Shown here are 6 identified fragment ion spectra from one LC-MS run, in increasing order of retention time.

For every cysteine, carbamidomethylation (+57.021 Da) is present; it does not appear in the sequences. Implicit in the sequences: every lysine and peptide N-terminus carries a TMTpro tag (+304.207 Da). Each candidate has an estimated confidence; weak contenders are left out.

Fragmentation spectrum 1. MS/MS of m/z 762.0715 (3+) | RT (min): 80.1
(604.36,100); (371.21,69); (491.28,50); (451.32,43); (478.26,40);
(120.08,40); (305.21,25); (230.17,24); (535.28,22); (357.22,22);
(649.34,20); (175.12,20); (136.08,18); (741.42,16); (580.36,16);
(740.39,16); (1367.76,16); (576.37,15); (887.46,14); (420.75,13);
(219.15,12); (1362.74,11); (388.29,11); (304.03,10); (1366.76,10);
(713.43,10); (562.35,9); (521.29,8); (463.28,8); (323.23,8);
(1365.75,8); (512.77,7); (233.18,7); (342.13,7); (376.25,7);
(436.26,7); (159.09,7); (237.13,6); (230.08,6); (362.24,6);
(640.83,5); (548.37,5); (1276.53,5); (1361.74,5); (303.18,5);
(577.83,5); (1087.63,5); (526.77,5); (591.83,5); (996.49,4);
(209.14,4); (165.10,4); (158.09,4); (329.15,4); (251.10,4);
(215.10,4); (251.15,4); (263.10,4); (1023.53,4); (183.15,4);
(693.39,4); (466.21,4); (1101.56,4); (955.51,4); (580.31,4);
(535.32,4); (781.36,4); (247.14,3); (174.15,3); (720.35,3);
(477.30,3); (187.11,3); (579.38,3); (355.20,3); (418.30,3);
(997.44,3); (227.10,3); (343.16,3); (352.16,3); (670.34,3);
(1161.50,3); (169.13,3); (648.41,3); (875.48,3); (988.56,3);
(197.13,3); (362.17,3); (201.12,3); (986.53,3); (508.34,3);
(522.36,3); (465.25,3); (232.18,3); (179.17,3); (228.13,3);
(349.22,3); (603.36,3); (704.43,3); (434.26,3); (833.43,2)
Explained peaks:
- immonium F, 120.08
- internal VD-CO, 187.11
- internal HV-CO, 209.14
- internal VD, 215.10
- internal VF-CO, 219.15
- internal NI, 228.13
- internal DN, 230.08
- internal HV, 237.13
- internal VF, 247.14
- internal LH, 251.15
- whole tag, 305.21
- internal VDN, 329.15
- internal DNI, 343.16
- internal HVD, 352.16
- internal DVF, 362.17
- b1, 362.24
- b4 2+, 371.21
- b5 2+, 420.75
- y1, 451.32
- a2, 463.28
- internal LHVD, 465.25
- internal HVDN, 466.21
- b6 2+, 478.26
- b2, 491.28
- b7-NH3 2+, 526.77
- b7 2+, 535.28
- y2-H2O, 562.35
- a3, 576.37
- y2, 580.36
- b8 2+, 591.83
- b3, 604.36
- b9-NH3 2+, 640.83
- b9 2+, 649.34
- a4, 713.43
- y3, 740.39
- b4, 741.42
- y4, 887.46
- b6, 955.51
- y5, 986.53
- y6, 1101.56
Match: GELHVDNIDVFCEK via the M+1 peak (99%)
Modifications: only the fixed ones
Molecular formula: C88[13C]14H161N21[15N]4O31S
Monoisotopic mass: 2282.1862 Da
Share of listed intensity explained: 64%
Cleavages seen: 13 of 13
Order not shown by the fragments: none

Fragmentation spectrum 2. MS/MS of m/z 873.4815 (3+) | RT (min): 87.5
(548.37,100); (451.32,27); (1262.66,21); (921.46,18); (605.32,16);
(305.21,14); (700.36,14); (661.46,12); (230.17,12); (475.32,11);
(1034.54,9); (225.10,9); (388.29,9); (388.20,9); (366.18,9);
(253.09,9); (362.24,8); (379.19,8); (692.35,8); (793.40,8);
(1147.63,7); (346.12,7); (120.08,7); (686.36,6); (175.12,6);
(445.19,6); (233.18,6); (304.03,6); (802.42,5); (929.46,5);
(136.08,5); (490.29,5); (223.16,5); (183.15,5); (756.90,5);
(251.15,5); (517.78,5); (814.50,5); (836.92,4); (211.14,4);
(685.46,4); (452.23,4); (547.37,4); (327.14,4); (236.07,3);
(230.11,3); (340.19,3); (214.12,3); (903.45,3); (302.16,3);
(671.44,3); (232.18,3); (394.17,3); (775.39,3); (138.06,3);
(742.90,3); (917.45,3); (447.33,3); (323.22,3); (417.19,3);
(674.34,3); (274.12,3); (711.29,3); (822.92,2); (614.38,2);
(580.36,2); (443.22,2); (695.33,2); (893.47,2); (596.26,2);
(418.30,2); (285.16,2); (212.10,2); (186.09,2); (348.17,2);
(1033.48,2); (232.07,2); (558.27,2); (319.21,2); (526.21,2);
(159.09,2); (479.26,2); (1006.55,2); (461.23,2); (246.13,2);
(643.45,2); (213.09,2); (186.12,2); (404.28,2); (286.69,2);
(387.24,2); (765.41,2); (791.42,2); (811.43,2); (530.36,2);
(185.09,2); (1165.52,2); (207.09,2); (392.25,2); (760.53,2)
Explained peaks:
- internal IP-CO, 183.15
- internal AN, 186.09
- internal NV-CO, 186.12
- internal IP, 211.14
- internal TQ-H2O, 212.10
- internal NV, 214.12
- internal HL-CO, 223.16
- internal DH-CO, 225.10
- internal TQ, 230.11
- internal CA, 232.07
- internal LC-CO, 246.13
- internal HL, 251.15
- internal DH, 253.09
- internal LC, 274.12
- internal ANV, 285.16
- whole tag, 305.21
- internal CAN, 346.12
- b1, 362.24
- internal LDH, 366.18
- internal CANV, 445.19
- y1, 451.32
- internal LLDH, 479.26
- b2, 490.29
- internal DHLC, 526.21
- y2-H2O, 530.36
- y2, 548.37
- b3, 605.32
- y3-H2O, 643.45
- y3, 661.46
- b4-H2O, 674.34
- b4, 692.35
- b10 2+, 700.36
- b11 2+, 756.90
- y4, 760.53
- a5, 765.41
- b5-H2O, 775.39
- b5, 793.40
- b12 2+, 836.92
- a6, 893.47
- b6-H2O, 903.45
- b6, 921.46
- b14 2+, 929.46
- a7, 1006.55
- b7, 1034.54
- b8, 1147.63
- b9, 1262.66
Match: GQDSTQLLDHLCANVIPK via the M+1 peak (99%)
Modifications: only the fixed ones
Molecular formula: C101[13C]14H191N27[15N]4O35S
Monoisotopic mass: 2616.4191 Da
Share of listed intensity explained: 66%
Cleavages seen: 16 of 17
Source protein: Dimethylglycine dehydrogenase, mitochondrial (Dmgdh, Q63342)
Species: Rattus norvegicus
Order not shown by the fragments: A13-N14

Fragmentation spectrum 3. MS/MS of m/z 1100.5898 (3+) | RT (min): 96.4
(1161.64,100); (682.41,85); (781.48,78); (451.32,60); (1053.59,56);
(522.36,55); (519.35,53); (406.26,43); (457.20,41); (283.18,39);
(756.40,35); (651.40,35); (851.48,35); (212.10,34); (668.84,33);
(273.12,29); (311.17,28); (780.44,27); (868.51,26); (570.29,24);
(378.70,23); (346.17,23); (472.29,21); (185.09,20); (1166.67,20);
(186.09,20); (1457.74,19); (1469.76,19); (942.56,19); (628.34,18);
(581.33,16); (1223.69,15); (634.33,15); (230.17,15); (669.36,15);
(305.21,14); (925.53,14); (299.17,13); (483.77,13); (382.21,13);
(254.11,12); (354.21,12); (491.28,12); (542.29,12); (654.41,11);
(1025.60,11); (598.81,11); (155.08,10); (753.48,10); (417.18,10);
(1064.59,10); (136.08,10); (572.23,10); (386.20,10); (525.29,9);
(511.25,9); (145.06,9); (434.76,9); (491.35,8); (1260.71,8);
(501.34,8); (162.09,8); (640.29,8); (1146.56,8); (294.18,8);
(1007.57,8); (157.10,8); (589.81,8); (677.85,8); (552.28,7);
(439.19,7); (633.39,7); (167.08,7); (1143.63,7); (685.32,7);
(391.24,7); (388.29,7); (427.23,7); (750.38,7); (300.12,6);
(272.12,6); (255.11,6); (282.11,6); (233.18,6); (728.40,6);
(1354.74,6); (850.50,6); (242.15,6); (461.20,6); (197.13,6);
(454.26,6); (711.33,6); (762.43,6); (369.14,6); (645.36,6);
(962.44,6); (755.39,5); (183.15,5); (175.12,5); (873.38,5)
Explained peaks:
- immonium Y, 136.08
- internal SG, 145.06
- internal PG, 155.08
- internal GV, 157.10
- internal PS-H2O, 167.08
- internal PS, 185.09
- internal GQ, 186.09
- internal VP, 197.13
- internal PGG, 212.10
- internal QI, 242.15
- internal PSS-H2O, 254.11
- internal SGQ-H2O, 255.11
- internal PSS, 272.12
- internal SGQ, 273.12
- internal DPS-H2O, 282.11
- internal GQI, 299.17
- internal DPS, 300.12
- whole tag, 305.21
- internal VPGG, 311.17
- y4-NH3 2+, 382.21
- internal SGQI, 386.20
- b1, 406.26
- internal IGMD, 417.18
- y1, 451.32
- internal PSSGQ, 457.20
- a2, 491.35
- b2-H2O, 501.34
- internal PGGVAE, 511.25
- b2, 519.35
- y2, 522.36
- internal PSSGQL, 570.29
- y9 2+, 581.33
- y3-H2O, 633.39
- y3, 651.40
- a3, 654.41
- b3, 682.41
- a4, 753.48
- y4-H2O, 762.43
- y4, 780.44
- b4, 781.48
- b5-H2O, 850.50
- y5, 851.48
- b5, 868.51
- b6, 925.53
- y7, 1007.57
- a7, 1025.60
- b7, 1053.59
- y8, 1064.59
- y9-H2O, 1143.63
- y9, 1161.64
- b8, 1166.67
- b9, 1223.69
- y10, 1260.71
- b10, 1354.74
- b11, 1469.76
Match: TIYVSGQIGMDPSSGQLVPGGVAEEAK via the M+1 peak (99%)
Modifications: only the fixed ones
Molecular formula: C132[13C]14H238N32[15N]4O47S
Monoisotopic mass: 3297.7412 Da
Share of listed intensity explained: 70%
Cleavages seen: 20 of 26
Order not shown by the fragments: P12-L17, G21-V22

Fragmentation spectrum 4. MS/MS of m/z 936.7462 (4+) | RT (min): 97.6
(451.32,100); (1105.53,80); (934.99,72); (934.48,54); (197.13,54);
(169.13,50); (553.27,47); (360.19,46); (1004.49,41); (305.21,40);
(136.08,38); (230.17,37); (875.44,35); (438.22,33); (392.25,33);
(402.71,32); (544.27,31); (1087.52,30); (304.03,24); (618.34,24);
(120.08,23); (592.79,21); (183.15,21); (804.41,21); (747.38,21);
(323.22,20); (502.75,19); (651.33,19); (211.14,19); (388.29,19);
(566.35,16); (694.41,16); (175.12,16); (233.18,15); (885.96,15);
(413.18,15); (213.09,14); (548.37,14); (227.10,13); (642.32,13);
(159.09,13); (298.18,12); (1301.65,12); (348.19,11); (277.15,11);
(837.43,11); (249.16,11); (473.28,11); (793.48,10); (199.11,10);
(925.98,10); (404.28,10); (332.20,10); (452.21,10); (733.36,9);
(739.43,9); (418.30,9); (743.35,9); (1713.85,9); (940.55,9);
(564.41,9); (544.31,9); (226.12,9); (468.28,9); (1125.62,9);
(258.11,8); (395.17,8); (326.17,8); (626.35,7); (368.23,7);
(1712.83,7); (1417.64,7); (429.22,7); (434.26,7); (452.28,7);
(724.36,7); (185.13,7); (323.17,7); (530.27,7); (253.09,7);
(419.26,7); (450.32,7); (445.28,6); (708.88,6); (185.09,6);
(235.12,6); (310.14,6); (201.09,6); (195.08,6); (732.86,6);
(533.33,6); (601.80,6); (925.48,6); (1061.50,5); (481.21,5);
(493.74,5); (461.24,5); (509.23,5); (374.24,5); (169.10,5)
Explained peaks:
- immonium F, 120.08
- immonium Y, 136.08
- internal PGA, 226.12
- internal EGA, 258.11
- internal TPV, 298.18
- whole tag, 305.21
- internal PPGA, 323.17
- internal YLA, 348.19
- internal PVY, 360.19
- b1, 392.25
- y1, 451.32
- internal PPGAE, 452.21
- internal TPVY, 461.24
- internal PVYL, 473.28
- internal PPGAEG, 509.23
- internal PVYLA, 544.31
- y2, 566.35
- b3, 618.34
- y3, 694.41
- y10 2+, 708.88
- b4, 747.38
- y4, 793.48
- b5, 804.41
- y13 2+, 837.43
- b6, 875.44
- y14 2+, 885.96
- y15-H2O 2+, 925.48
- y15-NH3 2+, 925.98
- y15 2+, 934.48
- y15 2+ isotope, 934.99
- y5, 940.55
- b7, 1004.49
- b8-H2O, 1087.52
- b8, 1105.53
- y7, 1125.62
- b10, 1301.65
Match: SPEEGAETPVYLALLPPGAEGPHGQFVQDK via the M+2 peak (99%)
Modifications: only the fixed ones
Molecular formula: C157[13C]14H263N37[15N]4O52
Monoisotopic mass: 3740.9547 Da
Share of listed intensity explained: 50%
Cleavages seen: 18 of 29
Order not shown by the fragments: P2-E3, P9-V10, Y11-L15, G18-E20, G21-H23, G24-Q25

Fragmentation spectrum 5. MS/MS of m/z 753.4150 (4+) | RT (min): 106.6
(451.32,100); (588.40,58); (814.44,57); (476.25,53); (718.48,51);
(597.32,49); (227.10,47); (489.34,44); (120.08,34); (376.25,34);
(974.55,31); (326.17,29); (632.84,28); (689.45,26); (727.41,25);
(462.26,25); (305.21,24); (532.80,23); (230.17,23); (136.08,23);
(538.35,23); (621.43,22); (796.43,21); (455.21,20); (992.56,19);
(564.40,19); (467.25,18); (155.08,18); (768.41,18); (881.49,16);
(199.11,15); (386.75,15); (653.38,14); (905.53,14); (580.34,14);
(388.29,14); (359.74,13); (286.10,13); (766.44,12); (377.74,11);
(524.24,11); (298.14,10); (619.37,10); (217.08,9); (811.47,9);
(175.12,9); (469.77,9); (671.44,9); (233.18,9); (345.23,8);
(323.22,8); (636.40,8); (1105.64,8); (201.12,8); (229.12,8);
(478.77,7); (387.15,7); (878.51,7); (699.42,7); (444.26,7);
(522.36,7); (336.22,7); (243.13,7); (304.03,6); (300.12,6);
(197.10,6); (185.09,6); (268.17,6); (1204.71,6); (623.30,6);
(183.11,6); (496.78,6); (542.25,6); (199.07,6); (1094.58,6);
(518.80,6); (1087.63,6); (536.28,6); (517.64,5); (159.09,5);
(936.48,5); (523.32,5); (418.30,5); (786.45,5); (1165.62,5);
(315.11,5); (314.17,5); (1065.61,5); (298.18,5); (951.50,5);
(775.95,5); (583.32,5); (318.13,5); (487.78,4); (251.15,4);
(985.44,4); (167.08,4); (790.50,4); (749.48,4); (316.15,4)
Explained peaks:
- internal PGL, 268.17
- internal DSL-H2O, 298.14
- internal TTD-H2O, 300.12
- whole tag, 305.21
- internal CPG, 315.11
- internal DSL, 316.15
- internal TTD, 318.13
- internal VPE, 326.17
- y4 2+, 359.74
- b1, 376.25
- y1, 451.32
- internal PEVE, 455.21
- b2, 489.34
- internal PEVES, 542.25
- y2, 564.40
- b3, 588.40
- y3, 621.43
- b4-H2O, 671.44
- b4, 689.45
- y4, 718.48
- b5, 790.50
- y5, 878.51
- b6, 905.53
- b7-H2O, 974.55
- b7, 992.56
- b8-H2O, 1087.63
- y7, 1094.58
- b8, 1105.64
- y8, 1165.62
- b9, 1204.71
Match: AIVTTDSLVPEVESVASECPGLK via the M+1 peak (99%)
Modifications: only the fixed ones
Molecular formula: C119[13C]14H223N27[15N]4O44S
Monoisotopic mass: 3008.6237 Da
Share of listed intensity explained: 40%
Cleavages seen: 16 of 22
Order not shown by the fragments: P10-V15, S17-E18

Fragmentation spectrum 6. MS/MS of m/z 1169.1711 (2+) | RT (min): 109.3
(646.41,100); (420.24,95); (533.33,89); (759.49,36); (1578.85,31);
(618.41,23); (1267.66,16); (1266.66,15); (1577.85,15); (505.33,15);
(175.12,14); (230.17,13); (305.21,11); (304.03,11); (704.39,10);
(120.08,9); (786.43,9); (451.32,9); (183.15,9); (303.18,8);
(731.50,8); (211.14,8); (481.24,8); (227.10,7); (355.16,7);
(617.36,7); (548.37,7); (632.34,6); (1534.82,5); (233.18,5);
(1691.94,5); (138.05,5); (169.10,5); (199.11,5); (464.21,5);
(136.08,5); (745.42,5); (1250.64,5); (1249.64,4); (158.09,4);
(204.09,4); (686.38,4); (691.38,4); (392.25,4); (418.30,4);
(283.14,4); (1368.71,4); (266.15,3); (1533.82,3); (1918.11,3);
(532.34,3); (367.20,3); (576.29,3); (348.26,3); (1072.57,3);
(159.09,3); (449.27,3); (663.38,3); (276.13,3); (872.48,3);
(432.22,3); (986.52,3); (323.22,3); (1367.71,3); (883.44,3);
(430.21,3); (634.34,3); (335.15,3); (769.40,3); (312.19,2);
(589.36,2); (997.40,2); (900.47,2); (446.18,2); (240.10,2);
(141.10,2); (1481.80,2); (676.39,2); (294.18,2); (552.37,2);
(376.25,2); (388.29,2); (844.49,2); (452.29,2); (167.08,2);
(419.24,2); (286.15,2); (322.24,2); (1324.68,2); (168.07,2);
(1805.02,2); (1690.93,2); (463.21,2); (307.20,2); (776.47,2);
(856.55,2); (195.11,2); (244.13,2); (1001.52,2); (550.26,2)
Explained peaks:
- internal PA-CO, 141.10
- y1-NH3, 158.09
- internal PA, 169.10
- y1, 175.12
- internal LP-CO, 183.15
- internal PP, 195.11
- internal TP, 199.11
- internal LP, 211.14
- internal PPA, 266.15
- internal PIT-H2O, 294.18
- whole tag, 305.21
- internal PIT, 312.19
- y2, 335.15
- internal TPPA, 367.20
- a1, 392.25
- b1, 420.24
- y3-NH3, 446.18
- internal PLLQ, 452.29
- y3, 463.21
- internal PPATN, 481.24
- a2, 505.33
- b2, 533.33
- y4, 576.29
- a3, 618.41
- b3, 646.41
- a4, 731.50
- b4, 759.49
- y6-NH3, 769.40
- y6, 786.43
- b5, 856.55
- y7-NH3, 883.44
- y7, 900.47
- y8, 1001.52
- y11-NH3, 1249.64
- y11-NH3 isotope, 1250.64
- y11, 1266.66
- y11 isotope, 1267.66
- y12, 1367.71
- y12 isotope, 1368.71
- y14, 1577.85
- y14 isotope, 1578.85
- y15, 1690.93
- y15 isotope, 1691.94
Match: DLLLPITPPATNPLLQCR via the M+1 peak (99%)
Modifications: only the fixed ones
Molecular formula: C99[13C]7H179N25[15N]2O29S
Monoisotopic mass: 2335.3258 Da
Share of listed intensity explained: 71%
Cleavages seen: 14 of 17
Source protein: RCG20363, isoform CRA_a (Mtarc1, A6JGP5)
Species: Rattus norvegicus
Order not shown by the fragments: P8-A10, P13-L14

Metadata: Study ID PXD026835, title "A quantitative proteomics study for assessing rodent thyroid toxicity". Source organism: Rattus norvegicus. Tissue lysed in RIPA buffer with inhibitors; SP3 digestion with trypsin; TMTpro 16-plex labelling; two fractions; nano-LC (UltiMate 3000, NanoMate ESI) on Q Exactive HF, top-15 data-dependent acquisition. Sample conditions: strain: Wistar (RjHan:WI), male; material: liver; fraction: 2. Protein cleavage by trypsin. Instrument = Q Exactive HF; fragmentation = HCD.